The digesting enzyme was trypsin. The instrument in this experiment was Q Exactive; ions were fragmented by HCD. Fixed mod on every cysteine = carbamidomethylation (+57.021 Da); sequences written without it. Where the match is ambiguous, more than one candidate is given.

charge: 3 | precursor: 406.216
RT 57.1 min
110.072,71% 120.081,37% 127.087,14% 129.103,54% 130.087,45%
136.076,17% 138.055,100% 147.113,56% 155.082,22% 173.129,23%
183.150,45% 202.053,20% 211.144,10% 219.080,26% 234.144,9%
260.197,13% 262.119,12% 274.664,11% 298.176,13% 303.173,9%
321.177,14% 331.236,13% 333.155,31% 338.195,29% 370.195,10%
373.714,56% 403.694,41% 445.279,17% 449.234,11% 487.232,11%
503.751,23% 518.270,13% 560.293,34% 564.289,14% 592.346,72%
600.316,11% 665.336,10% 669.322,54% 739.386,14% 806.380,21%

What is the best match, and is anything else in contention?
PLSLHGYQSSK
Assignment confidence: 0.99

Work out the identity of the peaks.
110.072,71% [imm H] 120.081,37% [n/a] 127.087,14% [n/a] 129.103,54% [y1-18] 130.087,45% [y1-17]
136.076,17% [imm Y] 138.055,100% [n/a] 147.113,56% [y1] 155.082,22% [n/a] 173.129,23% [n/a]
183.150,45% [a2] 202.053,20% [n/a] 211.144,10% [b2] 219.080,26% [n/a] 234.144,9% [y2]
260.197,13% [n/a] 262.119,12% [n/a] 274.664,11% [b5^2] 298.176,13% [b3] 303.173,9% [b6^2]
321.177,14% [y3] 331.236,13% [n/a] 333.155,31% [n/a] 338.195,29% [n/a] 370.195,10% [n/a]
373.714,56% [n/a] 403.694,41% [y7^2] 445.279,17% [n/a] 449.234,11% [y4] 487.232,11% [n/a]
503.751,23% [y9^2] 518.270,13% [n/a] 560.293,34% [y10^2] 564.289,14% [n/a] 592.346,72% [n/a]
600.316,11% [n/a] 665.336,10% [n/a] 669.322,54% [y6] 739.386,14% [n/a] 806.380,21% [y7]

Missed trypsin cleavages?
Missed cleavages: none.

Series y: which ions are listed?
y1, y2, y3, y4, y6, y7, y9 and y10.

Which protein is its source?
Cystatin B (CSTB, A0A8V0ZER2, Gallus gallus), residues 114 to 124.

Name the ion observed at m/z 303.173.
What appears at m/z 303.173 is b6^2, namely the first 6 residues (PLSLHG), charge 2+.